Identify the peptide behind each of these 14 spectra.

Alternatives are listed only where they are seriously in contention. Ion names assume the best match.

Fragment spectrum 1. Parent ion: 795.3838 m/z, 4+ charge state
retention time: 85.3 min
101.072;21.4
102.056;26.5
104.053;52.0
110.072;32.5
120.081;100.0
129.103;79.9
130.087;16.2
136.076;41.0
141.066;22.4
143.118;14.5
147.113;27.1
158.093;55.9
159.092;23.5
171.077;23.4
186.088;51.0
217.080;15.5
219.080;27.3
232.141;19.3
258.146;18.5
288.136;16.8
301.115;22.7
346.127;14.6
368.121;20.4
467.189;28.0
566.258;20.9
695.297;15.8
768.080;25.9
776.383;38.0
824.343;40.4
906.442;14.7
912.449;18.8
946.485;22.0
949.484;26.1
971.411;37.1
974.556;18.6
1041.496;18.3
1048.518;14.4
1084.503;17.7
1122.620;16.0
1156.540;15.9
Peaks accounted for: Imm-E 102.056, Imm-H 110.072, Imm-F 120.081, y1-H2O 129.103, y1-NH3 130.087, Imm-Y 136.076, y1 147.113, int NA-CO 158.093, int NA 186.088, int GIS 258.146, b3 368.121, b4 467.189, b5 566.258, b6 695.297, y7 776.383, b7 824.343, y9 946.485, b8 971.411, b9 1084.503
Best match: DHDVVEEFIGNIETYKDVEGISDENALK 90%

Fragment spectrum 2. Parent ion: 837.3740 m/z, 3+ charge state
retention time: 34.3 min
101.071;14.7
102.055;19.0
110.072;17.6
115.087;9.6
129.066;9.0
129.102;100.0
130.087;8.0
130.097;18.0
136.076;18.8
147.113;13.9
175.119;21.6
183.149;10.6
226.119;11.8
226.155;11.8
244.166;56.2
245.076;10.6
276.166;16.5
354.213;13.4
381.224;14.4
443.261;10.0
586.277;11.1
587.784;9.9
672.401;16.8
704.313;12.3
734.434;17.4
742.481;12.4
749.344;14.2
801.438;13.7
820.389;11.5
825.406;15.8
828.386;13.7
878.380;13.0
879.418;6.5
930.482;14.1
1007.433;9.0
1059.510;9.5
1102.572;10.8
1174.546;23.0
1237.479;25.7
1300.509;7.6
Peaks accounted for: Imm-Q 101.071, Imm-E 102.055, y1-H2O 129.102, y1-NH3 130.087, Imm-Y 136.076, y1 147.113, y2-H2O 226.155, y2 244.166, y3-H2O 354.213, y4 443.261, b6 586.277, y10²⁺ 587.784, y6 672.401, b7 749.344, y7 801.438, b8 878.380, y8 930.482, b9 1007.433, y10 1174.546, b11 1237.479
Best match: KVGADDYEEDDVDEEETKAQPK 99%

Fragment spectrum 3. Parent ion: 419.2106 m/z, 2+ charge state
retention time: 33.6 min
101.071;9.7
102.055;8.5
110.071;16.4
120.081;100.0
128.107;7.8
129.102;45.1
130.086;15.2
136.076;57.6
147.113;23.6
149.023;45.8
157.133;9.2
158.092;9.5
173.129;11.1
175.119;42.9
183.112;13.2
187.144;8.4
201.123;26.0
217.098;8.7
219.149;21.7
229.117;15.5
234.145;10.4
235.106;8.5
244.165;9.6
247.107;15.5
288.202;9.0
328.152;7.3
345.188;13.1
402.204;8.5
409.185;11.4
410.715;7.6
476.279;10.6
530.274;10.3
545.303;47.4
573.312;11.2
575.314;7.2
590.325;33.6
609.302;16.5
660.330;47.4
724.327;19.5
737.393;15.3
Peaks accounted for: y1-NH3 158.092, y1 175.119, a2 201.123, b2 229.117, y3-CH4SO 345.188, y3 409.185, y5-CH4SO 545.303, y5 609.302, y6-CH4SO 660.330, y6 724.327
Best match: IDSLSM[+15.9949]R 98%

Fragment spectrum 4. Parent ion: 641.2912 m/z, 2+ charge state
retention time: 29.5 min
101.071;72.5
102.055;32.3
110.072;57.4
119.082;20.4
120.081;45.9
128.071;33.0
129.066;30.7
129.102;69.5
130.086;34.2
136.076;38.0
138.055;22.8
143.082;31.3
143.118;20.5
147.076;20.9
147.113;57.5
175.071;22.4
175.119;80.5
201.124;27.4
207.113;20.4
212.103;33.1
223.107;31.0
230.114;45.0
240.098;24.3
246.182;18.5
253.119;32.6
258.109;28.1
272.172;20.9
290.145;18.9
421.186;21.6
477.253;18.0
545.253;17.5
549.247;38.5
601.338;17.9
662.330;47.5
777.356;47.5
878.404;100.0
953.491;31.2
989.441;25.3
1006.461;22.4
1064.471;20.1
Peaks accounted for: Imm-Q 101.071, a2 147.076, b2 175.071, y1 175.119, b3-H2O 258.109, y2 290.145, y3 421.186, y9-H2O²⁺ 545.253, y4 549.247, y5 662.330, y6 777.356, y7 878.404, y8-NH3 989.441, y8 1006.461
Best match: SSTQTDLQMDR 99%

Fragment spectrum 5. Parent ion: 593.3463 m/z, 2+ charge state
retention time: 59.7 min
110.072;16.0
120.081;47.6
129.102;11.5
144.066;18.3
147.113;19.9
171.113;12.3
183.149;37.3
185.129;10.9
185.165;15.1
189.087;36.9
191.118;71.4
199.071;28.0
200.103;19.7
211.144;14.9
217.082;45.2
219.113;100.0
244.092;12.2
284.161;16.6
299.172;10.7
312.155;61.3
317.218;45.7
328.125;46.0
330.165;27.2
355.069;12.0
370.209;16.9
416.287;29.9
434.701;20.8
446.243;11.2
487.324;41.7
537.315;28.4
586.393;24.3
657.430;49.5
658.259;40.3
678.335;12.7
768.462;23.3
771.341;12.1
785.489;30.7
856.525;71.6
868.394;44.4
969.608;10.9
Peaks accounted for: y1-H2O 129.102, y1 147.113, int AV 171.113, int IA 185.129, a2 189.087, b2-H2O 199.071, int AQ 200.103, b2 217.082, int QAV 299.172, b3-H2O 312.155, y3 317.218, b3 330.165, int AQAV 370.209, y4 416.287, y5 487.324, y6 586.393, y7 657.430, y8-NH3 768.462, y8 785.489, y9 856.525, y10 969.608
Best match: DTIAQAVAVGLK 99%

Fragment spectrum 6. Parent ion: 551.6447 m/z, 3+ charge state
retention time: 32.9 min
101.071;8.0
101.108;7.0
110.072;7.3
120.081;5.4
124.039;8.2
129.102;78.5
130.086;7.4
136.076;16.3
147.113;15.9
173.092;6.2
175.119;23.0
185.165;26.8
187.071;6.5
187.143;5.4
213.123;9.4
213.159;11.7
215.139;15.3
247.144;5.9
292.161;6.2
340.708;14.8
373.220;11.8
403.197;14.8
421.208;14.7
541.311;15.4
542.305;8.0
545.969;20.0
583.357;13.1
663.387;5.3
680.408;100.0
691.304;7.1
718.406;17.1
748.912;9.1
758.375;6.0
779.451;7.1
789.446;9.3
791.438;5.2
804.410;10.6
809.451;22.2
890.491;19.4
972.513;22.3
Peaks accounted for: Imm-Q 101.071, y1 175.119, y5 541.311, prec-NH3³⁺ 545.969, y14²⁺ 748.912, b7 758.375, y7-NH3 779.451
Best match: RDVSTQAVVRPPATR 90%

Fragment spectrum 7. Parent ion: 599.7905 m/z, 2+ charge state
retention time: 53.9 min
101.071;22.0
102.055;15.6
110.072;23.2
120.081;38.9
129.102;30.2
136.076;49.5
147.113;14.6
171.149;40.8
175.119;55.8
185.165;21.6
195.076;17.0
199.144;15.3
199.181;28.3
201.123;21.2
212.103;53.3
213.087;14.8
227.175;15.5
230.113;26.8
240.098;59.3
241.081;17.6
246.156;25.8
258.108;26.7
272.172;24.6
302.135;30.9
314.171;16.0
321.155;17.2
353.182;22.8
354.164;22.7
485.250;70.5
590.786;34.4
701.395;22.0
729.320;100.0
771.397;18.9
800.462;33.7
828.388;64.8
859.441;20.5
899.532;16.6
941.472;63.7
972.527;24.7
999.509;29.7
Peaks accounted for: a1 101.071, Imm-E 102.055, Imm-F 120.081, Imm-Y 136.076, y1 175.119, a2 230.113, b2-H2O 240.098, b2-NH3 241.081, b2 258.108, y2-NH3 321.155, b3-H2O 353.182, b3-NH3 354.164, y3 485.250, prec-H2O²⁺ 590.786, y5 729.320, y6 828.388, y7 941.472
Best match: QELVEDFYR 99%

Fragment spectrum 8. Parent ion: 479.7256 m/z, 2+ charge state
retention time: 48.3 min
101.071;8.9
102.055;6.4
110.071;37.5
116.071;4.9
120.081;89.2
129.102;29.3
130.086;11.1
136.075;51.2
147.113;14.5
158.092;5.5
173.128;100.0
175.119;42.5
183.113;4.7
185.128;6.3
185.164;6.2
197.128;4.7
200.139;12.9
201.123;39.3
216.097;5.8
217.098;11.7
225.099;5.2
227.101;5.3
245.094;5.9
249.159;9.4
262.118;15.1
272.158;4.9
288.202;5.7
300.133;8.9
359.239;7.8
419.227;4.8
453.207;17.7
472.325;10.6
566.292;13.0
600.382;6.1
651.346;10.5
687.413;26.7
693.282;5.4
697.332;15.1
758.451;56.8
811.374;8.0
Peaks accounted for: Imm-F 120.081, Imm-Y 136.075, y1-NH3 158.092, y1 175.119, b2-NH3 245.094, b2 262.118, y3 453.207, y4 566.292, y5 697.332, y6 811.374
Best match: FNMLYDR 99%

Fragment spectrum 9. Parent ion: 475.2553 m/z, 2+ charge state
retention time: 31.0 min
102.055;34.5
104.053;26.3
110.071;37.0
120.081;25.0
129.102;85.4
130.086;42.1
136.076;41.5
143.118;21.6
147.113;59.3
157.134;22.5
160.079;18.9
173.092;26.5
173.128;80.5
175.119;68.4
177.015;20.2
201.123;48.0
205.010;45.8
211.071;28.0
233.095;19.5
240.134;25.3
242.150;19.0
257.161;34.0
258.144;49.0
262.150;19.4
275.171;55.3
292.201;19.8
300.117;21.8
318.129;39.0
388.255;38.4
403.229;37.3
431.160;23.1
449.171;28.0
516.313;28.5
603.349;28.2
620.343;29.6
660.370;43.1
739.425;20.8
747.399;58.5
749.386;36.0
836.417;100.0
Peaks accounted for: Imm-E 102.055, Imm-M 104.053, y1-H2O 129.102, y1-NH3 130.086, y1 147.113, a2 173.128, b2 201.123, y2-H2O 257.161, y2-NH3 258.144, y2 275.171, int SET-H2O 300.117, int SET 318.129, y3 388.255, int SETM 449.171, y5 620.343, y6 749.386, y7 836.417
Best match: ISETMIQK 99%

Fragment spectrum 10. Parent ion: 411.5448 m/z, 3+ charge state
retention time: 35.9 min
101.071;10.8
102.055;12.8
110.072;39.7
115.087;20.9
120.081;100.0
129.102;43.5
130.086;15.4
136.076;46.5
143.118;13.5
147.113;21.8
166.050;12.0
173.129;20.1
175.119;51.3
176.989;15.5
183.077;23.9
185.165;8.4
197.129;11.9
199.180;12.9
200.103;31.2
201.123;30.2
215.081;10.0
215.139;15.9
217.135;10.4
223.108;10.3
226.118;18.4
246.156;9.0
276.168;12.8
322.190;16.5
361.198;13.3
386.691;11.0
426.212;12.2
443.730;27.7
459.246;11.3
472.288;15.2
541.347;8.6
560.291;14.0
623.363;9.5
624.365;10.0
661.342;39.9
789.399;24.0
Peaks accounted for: Imm-Q 101.071, Imm-H 110.072, Imm-F 120.081, y1 175.119, b2-NH3 183.077, b2 200.103, int PQ 226.118, y2 322.190, y6-NH3²⁺ 386.691, b4-H2O 426.212, y7²⁺ 443.730, y3 459.246, y4 560.291, y5 661.342, y6 789.399
Best match: AQFPQTTHFR 99%

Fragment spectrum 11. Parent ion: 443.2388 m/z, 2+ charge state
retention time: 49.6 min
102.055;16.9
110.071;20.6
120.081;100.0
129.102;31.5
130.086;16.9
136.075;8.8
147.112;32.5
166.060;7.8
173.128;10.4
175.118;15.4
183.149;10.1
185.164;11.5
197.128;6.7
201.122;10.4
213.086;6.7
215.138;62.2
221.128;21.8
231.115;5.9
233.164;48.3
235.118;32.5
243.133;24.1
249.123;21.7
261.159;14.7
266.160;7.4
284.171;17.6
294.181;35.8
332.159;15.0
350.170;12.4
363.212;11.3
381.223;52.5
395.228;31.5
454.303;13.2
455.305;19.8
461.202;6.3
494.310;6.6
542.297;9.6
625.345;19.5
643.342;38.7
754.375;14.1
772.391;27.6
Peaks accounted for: Imm-E 102.055, Imm-F 120.081, y1-H2O 129.102, y1-NH3 130.086, y1 147.112, a2 215.138, int TF-CO 221.128, b2 243.133, int TF 249.123, y2 294.181, int TFT-H2O 332.159, int TFT 350.170, y3 395.228, y4 542.297, y5 643.342, y6-H2O 754.375, y6 772.391
Best match: LETFTFK 99%

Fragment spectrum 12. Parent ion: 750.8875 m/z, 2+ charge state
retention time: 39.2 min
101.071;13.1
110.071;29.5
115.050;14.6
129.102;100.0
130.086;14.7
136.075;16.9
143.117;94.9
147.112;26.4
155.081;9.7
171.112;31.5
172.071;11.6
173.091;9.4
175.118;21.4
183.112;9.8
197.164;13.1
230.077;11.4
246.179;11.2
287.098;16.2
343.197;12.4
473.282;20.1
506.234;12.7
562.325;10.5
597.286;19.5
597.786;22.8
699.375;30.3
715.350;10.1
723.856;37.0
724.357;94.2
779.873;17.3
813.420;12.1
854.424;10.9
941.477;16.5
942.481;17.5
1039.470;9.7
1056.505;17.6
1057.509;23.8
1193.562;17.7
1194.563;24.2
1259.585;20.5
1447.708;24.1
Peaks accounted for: y1-H2O 129.102, y1-NH3 130.086, Imm-Y 136.075, y1 147.112, y2 246.179, y3-NH3 343.197, y7 854.424, y11 1259.585
Best match: KIGSNFYETTNVK 90%

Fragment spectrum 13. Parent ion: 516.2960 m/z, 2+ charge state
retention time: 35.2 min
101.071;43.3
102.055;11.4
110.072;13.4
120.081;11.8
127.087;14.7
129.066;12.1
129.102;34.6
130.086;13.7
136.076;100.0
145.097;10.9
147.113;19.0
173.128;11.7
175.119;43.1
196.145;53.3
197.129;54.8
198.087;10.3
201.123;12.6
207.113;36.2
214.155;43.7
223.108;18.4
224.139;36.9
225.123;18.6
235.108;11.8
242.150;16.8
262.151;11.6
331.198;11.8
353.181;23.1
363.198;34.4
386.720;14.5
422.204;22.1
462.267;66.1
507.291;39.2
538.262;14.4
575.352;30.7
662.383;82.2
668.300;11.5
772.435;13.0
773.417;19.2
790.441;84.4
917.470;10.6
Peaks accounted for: a1 101.071, int SI-CO 173.128, y1 175.119, int SI 201.123, a2 214.155, b2-H2O 224.139, b2-NH3 225.123, b2 242.150, y2 262.151, b3-NH3 353.181, y3 363.198, y7-H2O²⁺ 386.720, y4 462.267, prec-H2O²⁺ 507.291, y5 575.352, y6 662.383, y7-H2O 772.435, y7-NH3 773.417, y7 790.441
Best match: QLQSIVTSR 99%

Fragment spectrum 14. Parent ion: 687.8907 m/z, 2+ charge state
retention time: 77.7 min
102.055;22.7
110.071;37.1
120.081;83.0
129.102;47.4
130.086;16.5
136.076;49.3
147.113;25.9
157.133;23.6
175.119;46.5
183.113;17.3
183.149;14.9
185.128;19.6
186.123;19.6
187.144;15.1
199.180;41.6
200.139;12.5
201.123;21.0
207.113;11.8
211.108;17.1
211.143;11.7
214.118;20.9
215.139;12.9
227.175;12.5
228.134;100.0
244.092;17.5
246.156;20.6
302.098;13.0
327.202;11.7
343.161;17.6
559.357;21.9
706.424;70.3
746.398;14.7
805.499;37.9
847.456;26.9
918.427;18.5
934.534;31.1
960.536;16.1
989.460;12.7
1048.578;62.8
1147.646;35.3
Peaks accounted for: Imm-E 102.055, Imm-F 120.081, y1 175.119, int NV-CO 186.123, int TI-CO 187.144, a2 200.139, b2-NH3 211.108, int NV 214.118, int TI 215.139, b2 228.134, int NE 244.092, b3 327.202, int VNE 343.161, y5 559.357, y6 706.424, y7 805.499, y8 934.534, y9 1048.578, y10 1147.646
Best match: INVNEVFATIVR 99%

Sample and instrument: Taxon: Drosophila melanogaster. The digest was prepared with trypsin. Instrument used: Q Exactive. Fragmentation used: HCD.